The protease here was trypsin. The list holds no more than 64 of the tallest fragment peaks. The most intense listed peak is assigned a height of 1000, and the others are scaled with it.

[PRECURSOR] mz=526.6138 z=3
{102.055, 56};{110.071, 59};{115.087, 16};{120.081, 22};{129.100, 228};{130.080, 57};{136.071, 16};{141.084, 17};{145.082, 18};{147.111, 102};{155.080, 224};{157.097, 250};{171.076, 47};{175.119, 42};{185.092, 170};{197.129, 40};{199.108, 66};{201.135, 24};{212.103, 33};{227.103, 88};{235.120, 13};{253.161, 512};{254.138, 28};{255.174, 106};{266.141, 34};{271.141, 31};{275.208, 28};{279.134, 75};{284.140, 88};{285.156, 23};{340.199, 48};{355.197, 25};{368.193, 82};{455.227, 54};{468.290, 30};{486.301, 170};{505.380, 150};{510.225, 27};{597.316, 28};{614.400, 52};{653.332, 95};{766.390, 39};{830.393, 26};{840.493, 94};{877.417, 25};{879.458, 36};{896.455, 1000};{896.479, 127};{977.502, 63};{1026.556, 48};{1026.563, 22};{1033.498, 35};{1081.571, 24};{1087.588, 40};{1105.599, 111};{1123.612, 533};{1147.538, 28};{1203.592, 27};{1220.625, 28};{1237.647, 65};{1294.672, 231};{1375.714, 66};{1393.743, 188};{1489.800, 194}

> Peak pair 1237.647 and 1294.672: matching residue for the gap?
The match is glycine (G): gap 57.025, residue mass 57.021.

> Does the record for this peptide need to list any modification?
No, none to report.

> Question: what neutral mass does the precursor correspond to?
Take the m/z, subtract 1.00728, multiply what remains by 3, and you get 1576.820 Da.

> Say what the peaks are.
y1 +K (147.111); y2 +K (275.208); y4 +PN (486.301); y5 +K (614.400); y7 +PE (840.493); y9 +EG (1026.556); y10 +P (1123.612); y11 +N (1237.647); y12 +G (1294.672); y13 +V (1393.743); b2 +SP (185.092); b5 +VGN (455.227); y4-H2O (468.290); y10-H2O (1105.599); y11-NH3 (1220.625); a2 (157.097); internal-VGN (271.141); internal-KPN (340.199); internal-PEK (355.197); internal-PVGN (368.193); imm. E (102.055)

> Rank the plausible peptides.
SPVGNPEGPEKPNKK
Conf.: 0.99

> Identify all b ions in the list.
b2 and b5.

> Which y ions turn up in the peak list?
y1, y2, y4, y5, y7, y9, y10, y11, y12 and y13.

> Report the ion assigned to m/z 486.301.
You are looking at y4 at m/z 486.301, which corresponds to the last 4 residues (PNKK), charge 1+.